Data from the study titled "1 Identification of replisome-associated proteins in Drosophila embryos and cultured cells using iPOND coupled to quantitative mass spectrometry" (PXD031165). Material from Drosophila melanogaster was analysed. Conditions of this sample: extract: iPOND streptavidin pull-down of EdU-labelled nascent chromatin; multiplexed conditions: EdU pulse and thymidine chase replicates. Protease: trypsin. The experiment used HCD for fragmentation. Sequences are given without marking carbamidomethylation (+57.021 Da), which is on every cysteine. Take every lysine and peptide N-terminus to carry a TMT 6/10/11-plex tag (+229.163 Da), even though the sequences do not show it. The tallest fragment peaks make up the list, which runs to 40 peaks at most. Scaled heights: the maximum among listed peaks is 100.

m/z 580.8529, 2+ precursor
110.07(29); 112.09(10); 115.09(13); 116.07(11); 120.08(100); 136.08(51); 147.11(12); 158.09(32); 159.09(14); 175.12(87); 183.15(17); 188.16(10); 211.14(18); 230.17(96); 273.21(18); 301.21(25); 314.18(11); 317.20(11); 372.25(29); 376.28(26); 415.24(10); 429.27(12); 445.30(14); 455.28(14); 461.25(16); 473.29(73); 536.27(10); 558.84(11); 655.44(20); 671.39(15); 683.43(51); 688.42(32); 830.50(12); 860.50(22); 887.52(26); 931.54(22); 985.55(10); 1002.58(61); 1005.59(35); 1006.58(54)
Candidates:
#1 AATPLFGVR (confidence 99%)
Modified residues: only the fixed ones
Molecular formula: C51[13C]4H90N13[15N]O13
Calculated monoisotopic mass: 1159.6916 Da
Precursor mass error: -0.3 ppm
Intensity explained: 66%
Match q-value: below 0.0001
Order not fixed by the main ion series: P4-L5
Peaks accounted for:
mz,ion
120.08,imm(F)
230.17,whole tag
175.12,y1
473.29,b3
683.43,b5
688.42,y6
158.09,y1-17
372.25,b2
887.52,b7
301.21,b1
860.50,y8
655.44,a5
211.14,int PL
273.21,a1
183.15,int PL-28
461.25,y4-17
671.39,y6-17
455.28,b3-18
445.30,a3
830.50,b6
314.18,y3-17
415.24,int PLFG
112.09,imm(R-17)